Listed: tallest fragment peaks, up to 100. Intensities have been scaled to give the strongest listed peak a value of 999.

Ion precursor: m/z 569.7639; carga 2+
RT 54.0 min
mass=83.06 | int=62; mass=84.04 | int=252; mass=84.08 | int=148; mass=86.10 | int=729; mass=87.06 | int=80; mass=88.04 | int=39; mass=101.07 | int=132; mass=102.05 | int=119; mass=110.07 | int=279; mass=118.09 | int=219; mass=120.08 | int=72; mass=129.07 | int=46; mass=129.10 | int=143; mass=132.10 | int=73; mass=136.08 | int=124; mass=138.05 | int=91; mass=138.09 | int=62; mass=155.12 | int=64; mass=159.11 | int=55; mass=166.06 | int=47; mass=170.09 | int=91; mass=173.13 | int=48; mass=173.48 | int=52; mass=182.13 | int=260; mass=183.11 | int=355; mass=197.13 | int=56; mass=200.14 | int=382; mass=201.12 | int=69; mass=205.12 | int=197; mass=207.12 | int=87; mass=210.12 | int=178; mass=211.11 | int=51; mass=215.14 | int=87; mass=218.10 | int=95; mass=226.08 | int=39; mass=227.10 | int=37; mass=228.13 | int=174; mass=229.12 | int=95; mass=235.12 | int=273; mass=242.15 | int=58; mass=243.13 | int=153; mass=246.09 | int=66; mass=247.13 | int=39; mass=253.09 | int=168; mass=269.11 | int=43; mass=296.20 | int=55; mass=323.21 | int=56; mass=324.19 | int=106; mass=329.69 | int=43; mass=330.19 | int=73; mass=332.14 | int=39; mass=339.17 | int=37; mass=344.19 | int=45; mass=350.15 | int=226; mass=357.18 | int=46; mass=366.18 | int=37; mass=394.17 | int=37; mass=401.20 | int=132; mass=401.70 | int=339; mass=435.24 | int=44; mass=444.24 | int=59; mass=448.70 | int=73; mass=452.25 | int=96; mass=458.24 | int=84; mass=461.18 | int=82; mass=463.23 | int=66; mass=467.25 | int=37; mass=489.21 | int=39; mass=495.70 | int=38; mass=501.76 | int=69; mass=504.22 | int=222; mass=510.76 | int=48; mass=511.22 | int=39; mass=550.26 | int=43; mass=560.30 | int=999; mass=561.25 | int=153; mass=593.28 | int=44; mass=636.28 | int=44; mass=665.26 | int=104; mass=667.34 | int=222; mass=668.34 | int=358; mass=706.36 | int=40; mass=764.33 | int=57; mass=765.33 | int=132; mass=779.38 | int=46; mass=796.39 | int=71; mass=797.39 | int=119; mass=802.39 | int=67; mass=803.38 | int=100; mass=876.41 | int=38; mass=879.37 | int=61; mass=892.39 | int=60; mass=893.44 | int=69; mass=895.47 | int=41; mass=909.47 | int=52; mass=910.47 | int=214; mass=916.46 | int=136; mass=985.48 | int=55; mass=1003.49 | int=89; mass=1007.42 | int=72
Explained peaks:
* 132.10 = y1
* 893.44 = y7
* 246.09 = b2
* 489.21 = b4
* 636.28 = b5
* 765.33 = b6
* 879.37 = b7
* 1007.42 = b8
* 504.22 = b8^2
* 242.15 = y2-H2O
* 243.13 = y2-NH3
* 357.18 = y3-NH3
* 876.41 = y7-NH3
* 495.70 = b8-NH3^2
* 87.06 = a1
* 218.10 = a2
* 561.25 = prec-NH3^2
* 84.04 = Imm-E-H2O
* 84.08 = Imm-K-NH3
* 86.10 = Imm-L/I
* 88.04 = Imm-D
* 101.07 = Imm-Q
* 102.05 = Imm-E
* 120.08 = Imm-F
Rank 1: NMKDFENQI 0.99
PTMs: none; Molecular formula: C48H75N13O17S; Organism: Homo sapiens

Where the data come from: The sample material stems from Homo sapiens. No enzymatic digestion preceded the measurement of these peptides. These are HCD spectra acquired on Orbitrap Fusion.